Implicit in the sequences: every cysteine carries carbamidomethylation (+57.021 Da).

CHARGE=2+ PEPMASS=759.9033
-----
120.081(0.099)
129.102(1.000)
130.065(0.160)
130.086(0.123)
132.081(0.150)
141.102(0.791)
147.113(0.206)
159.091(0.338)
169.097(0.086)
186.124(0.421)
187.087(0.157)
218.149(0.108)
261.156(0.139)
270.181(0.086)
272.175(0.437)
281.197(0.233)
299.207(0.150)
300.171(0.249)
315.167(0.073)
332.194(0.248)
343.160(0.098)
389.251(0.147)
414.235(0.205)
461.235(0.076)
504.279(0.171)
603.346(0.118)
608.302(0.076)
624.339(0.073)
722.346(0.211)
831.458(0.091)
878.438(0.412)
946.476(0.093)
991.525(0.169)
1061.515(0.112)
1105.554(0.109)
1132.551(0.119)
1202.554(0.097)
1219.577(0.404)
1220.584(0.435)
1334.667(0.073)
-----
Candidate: GKLDNLGVNFENAK, probability 0.90
PTMs: none | Molecular formula: C66H107N19O22 | Calculated monoisotopic mass: 1517.7838 Da | Precursor error: +5.4 ppm | Intensity explained: 55% | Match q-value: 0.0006 | Observed mass: 1517.792 Da
Peak labels: 147.113 -> y1 +K | 218.149 -> y2 +A | 332.194 -> y3 +N | 461.235 -> y4 +E | 608.302 -> y5 +F | 722.346 -> y6 +N | 878.438 -> y8 +GV | 991.525 -> y9 +L | 1105.554 -> y10 +N | 1220.584 -> y11 +D | 186.124 -> b2 +GK | 299.207 -> b3 +L | 414.235 -> b4 +D | 129.102 -> y1-H2O | 130.086 -> y1-NH3 | 315.167 -> y3-NH3 | 169.097 -> b2-NH3 | 281.197 -> b3-H2O | 624.339 -> b6-NH3 | 270.181 -> internal LGV | 343.160 -> internal LDN | 120.081 -> imm(F)
Probable second peptide in the scan: IWSADDLDVDKNK [z=2] - 261.156 -> y2 | 300.171 -> b2 | 389.251 -> y3 | 504.279 -> y4 | 603.346 -> y5 | 831.458 -> y7 | 946.476 -> y8 | 1061.515 -> y9 | 1132.551 -> y10 | 1219.577 -> y11

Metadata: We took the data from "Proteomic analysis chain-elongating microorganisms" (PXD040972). Experimental condition: organism: Clostridium kluyveri-dominated enrichment culture; material: cell pellet; medium: mineral medium. The proteins were cleaved with trypsin. Mass spectrometer: Q Exactive. Fragmentation method: HCD.